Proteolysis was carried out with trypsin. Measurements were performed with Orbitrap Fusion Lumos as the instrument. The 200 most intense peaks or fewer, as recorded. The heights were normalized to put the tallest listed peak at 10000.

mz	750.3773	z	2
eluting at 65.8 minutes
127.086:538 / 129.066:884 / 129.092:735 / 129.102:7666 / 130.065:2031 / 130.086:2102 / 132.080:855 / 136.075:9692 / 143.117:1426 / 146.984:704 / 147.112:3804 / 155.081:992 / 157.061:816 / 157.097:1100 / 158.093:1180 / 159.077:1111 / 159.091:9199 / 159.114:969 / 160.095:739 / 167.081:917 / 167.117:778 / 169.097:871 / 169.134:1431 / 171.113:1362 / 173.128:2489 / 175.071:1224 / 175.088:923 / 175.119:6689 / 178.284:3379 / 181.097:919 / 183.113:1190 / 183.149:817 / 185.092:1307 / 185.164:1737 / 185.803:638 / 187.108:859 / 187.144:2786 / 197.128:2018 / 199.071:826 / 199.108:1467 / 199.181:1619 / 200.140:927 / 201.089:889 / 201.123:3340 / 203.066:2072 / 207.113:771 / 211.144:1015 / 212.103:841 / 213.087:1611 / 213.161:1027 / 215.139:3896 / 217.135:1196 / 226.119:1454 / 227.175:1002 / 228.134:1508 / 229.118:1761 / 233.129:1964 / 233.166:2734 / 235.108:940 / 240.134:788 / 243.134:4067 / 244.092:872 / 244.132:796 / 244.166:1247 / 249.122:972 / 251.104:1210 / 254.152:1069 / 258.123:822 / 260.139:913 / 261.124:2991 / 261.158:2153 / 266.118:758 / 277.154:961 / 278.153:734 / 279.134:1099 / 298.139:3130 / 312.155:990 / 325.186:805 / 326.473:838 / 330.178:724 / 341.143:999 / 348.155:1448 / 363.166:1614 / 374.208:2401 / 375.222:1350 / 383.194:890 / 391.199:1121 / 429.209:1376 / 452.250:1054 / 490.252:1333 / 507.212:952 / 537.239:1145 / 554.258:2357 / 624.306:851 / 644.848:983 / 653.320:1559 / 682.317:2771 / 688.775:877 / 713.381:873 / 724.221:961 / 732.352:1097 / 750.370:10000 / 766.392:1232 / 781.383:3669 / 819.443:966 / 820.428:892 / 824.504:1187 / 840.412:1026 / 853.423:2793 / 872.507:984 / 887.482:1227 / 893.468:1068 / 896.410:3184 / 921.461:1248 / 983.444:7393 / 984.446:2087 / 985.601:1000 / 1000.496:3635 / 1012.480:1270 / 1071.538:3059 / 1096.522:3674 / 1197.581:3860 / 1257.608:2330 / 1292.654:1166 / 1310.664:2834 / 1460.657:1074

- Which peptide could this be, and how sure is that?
  LEWAFSLYDLDK
P(correct): 99%

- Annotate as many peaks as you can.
  * 129.102 = y1-H2O+
* 130.086 = y1-NH3+
* 136.075 = imm Y
* 147.112 = y1+
* 159.091 = imm W
* 160.095 = imm W isotope
* 215.139 = a2+
* 243.134 = b2+
* 244.132 = y2-H2O+
* 375.222 = y3+
* 429.209 = b3+
* 490.252 = y4+
* 653.320 = y5+
* 750.370 = precursor++
* 766.392 = y6+
* 853.423 = y7+
* 1000.496 = y8+
* 1071.538 = y9+
* 1257.608 = y10+

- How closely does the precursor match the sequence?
  We calculate m/z 750.3745, so the error is +3.8 ppm.